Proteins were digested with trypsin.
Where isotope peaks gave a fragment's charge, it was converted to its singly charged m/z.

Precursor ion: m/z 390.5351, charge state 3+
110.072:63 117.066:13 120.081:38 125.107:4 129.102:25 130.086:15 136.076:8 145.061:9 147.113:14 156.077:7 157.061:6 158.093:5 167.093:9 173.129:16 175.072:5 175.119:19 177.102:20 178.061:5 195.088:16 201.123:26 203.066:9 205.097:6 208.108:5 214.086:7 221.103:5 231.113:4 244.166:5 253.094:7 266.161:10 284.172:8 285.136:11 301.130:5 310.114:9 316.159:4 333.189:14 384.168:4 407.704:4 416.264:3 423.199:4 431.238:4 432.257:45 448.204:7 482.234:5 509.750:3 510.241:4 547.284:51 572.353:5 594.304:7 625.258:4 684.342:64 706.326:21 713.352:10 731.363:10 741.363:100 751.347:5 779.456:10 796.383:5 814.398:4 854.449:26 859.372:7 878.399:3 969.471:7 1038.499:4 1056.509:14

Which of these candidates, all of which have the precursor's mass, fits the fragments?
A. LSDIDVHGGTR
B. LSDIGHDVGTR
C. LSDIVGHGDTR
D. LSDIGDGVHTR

Answer: B

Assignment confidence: confident
Fragment ions:
110.072  imm H
158.093  y1-17
167.093  int GH-28
173.129  a2
175.072  int SD-28
175.119  y1
195.088  int GH
201.123  b2
203.066  int SD
253.094  int HD
310.114  int GHD
316.159  y3-17
333.189  y3
423.199  int DIGH
432.257  y4
547.284  y5
684.342  y6
741.363  y7
854.449  y8
969.471  y9
1038.499  y10-18
1056.509  y10